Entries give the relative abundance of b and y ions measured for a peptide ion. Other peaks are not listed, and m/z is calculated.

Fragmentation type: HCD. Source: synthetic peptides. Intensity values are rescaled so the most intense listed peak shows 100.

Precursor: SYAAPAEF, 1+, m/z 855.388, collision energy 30
• 166.086, 3 "y1"
• 251.103, 24 "b2"
• 295.129, 11 "y2"
• 322.140, 58 "b3"
• 366.166, 9 "y3"
• 393.177, 9 "b4"
• 463.219, 100 "y4"
• 534.256, 10 "y5"

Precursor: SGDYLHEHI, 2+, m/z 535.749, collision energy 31
• 132.102, 12 "y1"
• 145.061, 34 "b2"
• 260.088, 84 "b3"
• 268.135, 5 "y4(2+)"
• 269.161, 48 "y2"
• 324.677, 7 "y5(2+)"
• 398.203, 32 "y3"
• 406.208, 43 "y6(2+)"
• 423.151, 28 "b4"
• 463.722, 45 "y7(2+)"
• 470.201, 48 "b8(2+)"
• 492.233, 55 "y8(2+)"
• 535.262, 100 "y4"
• 648.346, 57 "y5"
• 673.294, 12 "b6"
• 802.337, 16 "b7"
• 811.410, 33 "y6"
• 926.437, 22 "y7"
• 939.396, 23 "b8"
• 983.458, 11 "y8"

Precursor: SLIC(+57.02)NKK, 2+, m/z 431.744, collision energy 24
• 147.113, 18 "y1"
• 201.123, 46 "b2"
• 275.208, 4 "y2"
• 314.207, 6 "b3"
• 331.686, 41 "y5(2+)"
• 388.228, 17 "y6(2+)"
• 389.251, 6 "y3"
• 474.238, 1 "b4"
• 549.281, 47 "y4"
• 662.365, 100 "y5"
• 716.376, 1 "b6"

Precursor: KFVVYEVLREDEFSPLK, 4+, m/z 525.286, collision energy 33
• 147.113, 27 "y1"
• 179.128, 3 "y3(2+)"
• 222.644, 2 "y4(2+)"
• 260.197, 9 "y2"
• 276.171, 5 "b2"
• 296.179, 1 "y5(2+)"
• 357.250, 46 "y3"
• 375.239, 28 "b3"
• 444.282, 25 "y4"
• 474.307, 79 "b4"
• 552.287, 2 "b13(3+)"
• 560.785, 12 "y9(2+)"
• 591.350, 14 "y5"
• 608.324, 6 "y15(3+)"
• 617.327, 76 "y10(2+)"
• 637.371, 33 "b5"
• 666.862, 100 "y11(2+)"
• 689.872, 8 "b11(2+)"
• 720.393, 5 "y6"
• 731.383, 68 "y12(2+)"
• 754.393, 17 "b12(2+)"
• 766.413, 21 "b6"
• 812.914, 14 "y13(2+)"
• 827.927, 2 "b13(2+)"
• 835.420, 2 "y7"
• 862.449, 1 "y14(2+)"
• 865.482, 3 "b7"
• 964.462, 2 "y8"

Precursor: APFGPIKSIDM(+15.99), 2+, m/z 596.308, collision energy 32
• 166.053, 52 "y1"
• 169.097, 73 "b2"
• 281.080, 46 "y2"
• 316.166, 16 "b3"
• 373.187, 30 "b4"
• 394.164, 4 "y3"
• 410.218, 24 "y7(2+)"
• 438.728, 3 "y8(2+)"
• 470.240, 2 "b5"
• 481.196, 7 "y4"
• 513.785, 6 "b10(2+)"
• 560.789, 72 "y10(2+)"
• 583.324, 7 "b6"
• 609.291, 38 "y5"
• 711.419, 28 "b7"
• 722.375, 8 "y6"
• 798.451, 5 "b8"
• 819.428, 52 "y7"
• 876.450, 100 "y8"
• 911.535, 10 "b9"
• 1023.518, 57 "y9"
• 1026.562, 15 "b10"
• 1120.571, 2 "y10"

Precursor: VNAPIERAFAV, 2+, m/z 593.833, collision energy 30
• 118.086, 9 "y1"
• 189.123, 14 "y2"
• 214.119, 75 "b2"
• 285.156, 29 "b3"
• 336.192, 1 "y3"
• 382.208, 1 "b4"
• 426.240, 2 "b8(2+)"
• 451.758, 45 "y8(2+)"
• 487.277, 12 "y9(2+)"
• 499.775, 3 "b9(2+)"
• 535.293, 3 "b10(2+)"
• 563.330, 5 "y5"
• 624.335, 1 "b6"
• 692.373, 13 "y6"
• 780.436, 1 "b7"
• 805.457, 16 "y7"
• 851.473, 5 "b8"
• 902.509, 100 "y8"
• 973.547, 29 "y9"
• 998.542, 9 "b9"
• 1069.579, 4 "b10"
• 1087.589, 7 "y10"

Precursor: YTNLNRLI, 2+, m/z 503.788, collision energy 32
• 132.102, 6 "y1"
• 245.186, 2 "y2"
• 265.118, 14 "b2"
• 379.161, 4 "b3"
• 381.698, 3 "b6(2+)"
• 401.287, 3 "y3"
• 515.330, 20 "y4"
• 628.414, 23 "y5"
• 742.457, 100 "y6"
• 762.389, 3 "b6"
• 843.505, 2 "y7"
• 875.473, 1 "b7"

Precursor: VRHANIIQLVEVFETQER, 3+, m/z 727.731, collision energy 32
• 175.119, 14 "y1"
• 256.177, 2 "b2"
• 289.662, 15 "b5(2+)"
• 304.162, 4 "y2"
• 346.204, 30 "b6(2+)"
• 402.746, 14 "b7(2+)"
• 405.193, 2 "y6(2+)"
• 432.220, 7 "y3"
• 464.273, 3 "b4"
• 466.775, 100 "b8(2+)"
• 523.317, 47 "b9(2+)"
• 533.268, 18 "y4"
• 572.851, 9 "b10(2+)"
• 578.316, 15 "b5"
• 637.372, 20 "b11(2+)"
• 662.310, 25 "y5"
• 686.907, 4 "b12(2+)"
• 691.400, 27 "b6"
• 804.484, 30 "b7"
• 809.379, 54 "y6"
• 908.447, 35 "y7"
• 932.542, 24 "b8"
• 1037.490, 53 "y8"
• 1045.626, 12 "b9"
• 1136.558, 23 "y9"
• 1144.695, 4 "b10"
• 1249.642, 13 "y10"
• 1273.738, 7 "b11"
• 1377.701, 7 "y11"

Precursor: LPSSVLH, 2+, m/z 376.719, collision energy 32
• 156.077, 100 "y1"
• 211.144, 5 "b2"
• 269.161, 39 "y2"
• 320.177, 74 "y6(2+)"
• 368.229, 6 "y3"
• 455.261, 18 "y4"
• 484.277, 9 "b5"
• 542.293, 62 "y5"
• 639.346, 19 "y6"

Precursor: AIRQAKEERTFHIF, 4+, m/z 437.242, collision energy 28
• 166.086, 25 "y1"
• 279.170, 8 "y2"
• 341.230, 1 "b3"
• 399.235, 3 "b7(2+)"
• 444.246, 4 "b11(3+)"
• 469.288, 2 "b4"
• 489.932, 100 "b12(3+)"
• 521.279, 5 "y12(3+)"
• 527.627, 6 "b13(3+)"
• 539.769, 4 "y8(2+)"
• 540.325, 2 "b5"
• 558.974, 3 "y13(3+)"
• 603.817, 2 "y9(2+)"
• 665.865, 15 "b11(2+)"
• 734.394, 36 "b12(2+)"

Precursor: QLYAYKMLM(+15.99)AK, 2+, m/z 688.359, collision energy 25
• 147.113, 47 "y1"
• 218.150, 24 "y2"
• 242.150, 82 "b2"
• 365.185, 24 "y3"
• 405.213, 71 "b3"
• 476.250, 24 "b4"
• 478.269, 12 "y4"
• 567.788, 65 "y9(2+)"
• 609.310, 24 "y5"
• 737.405, 47 "y6"
• 900.468, 65 "y7"
• 971.505, 53 "y8"
• 1134.569, 100 "y9"

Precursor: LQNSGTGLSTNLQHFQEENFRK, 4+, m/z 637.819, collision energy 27
• 147.113, 4 "y1"
• 242.150, 48 "b2"
• 303.214, 1 "y2"
• 356.193, 5 "b3"
• 411.709, 1 "y6(2+)"
• 412.204, 2 "y9(3+)"
• 443.225, 2 "b4"
• 450.282, 2 "y3"
• 500.246, 2 "b5"
• 530.599, 4 "y12(3+)"
• 549.272, 5 "y8(2+)"
• 564.281, 8 "y13(3+)"
• 593.292, 16 "y14(3+)"
• 601.294, 6 "b6"
• 617.802, 12 "y9(2+)"
• 630.987, 5 "y15(3+)"
• 649.994, 7 "y16(3+)"
• 658.315, 13 "b7"
• 681.831, 11 "y10(2+)"
• 683.676, 7 "y17(3+)"
• 693.368, 5 "y5"
• 702.684, 7 "y18(3+)"
• 726.365, 8 "b14(2+)"
• 731.694, 8 "y19(3+)"
• 738.373, 20 "y11(2+)"
• 769.709, 17 "y20(3+)"
• 771.400, 6 "b8"
• 795.395, 38 "y12(2+)"
• 799.900, 2 "b15(2+)"
• 801.388, 7 "b21(3+)"
• 812.395, 2 "y21(3+)"
• 822.410, 6 "y6"
• 845.918, 37 "y13(2+)"
• 858.432, 2 "b9"
• 889.434, 100 "y14(2+)"
• 928.450, 3 "b17(2+)"
• 945.977, 10 "y15(2+)"
• 950.469, 5 "y7"
• 974.487, 32 "y16(2+)"
• 1025.011, 8 "y17(2+)"
• 1053.522, 17 "y18(2+)"
• 1097.038, 3 "y19(2+)"
• 1097.537, 6 "y8"
• 1234.596, 5 "y9"

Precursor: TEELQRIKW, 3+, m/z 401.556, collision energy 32
• 205.097, 89 "y1"
• 231.098, 100 "b2"
• 333.192, 53 "y2"
• 365.722, 15 "y5(2+)"
• 422.264, 40 "y6(2+)"
• 446.276, 7 "y3"
• 486.785, 22 "y7(2+)"
• 551.306, 14 "y8(2+)"
• 602.377, 58 "y4"
• 730.436, 99 "y5"
• 843.520, 67 "y6"
• 972.562, 6 "y7"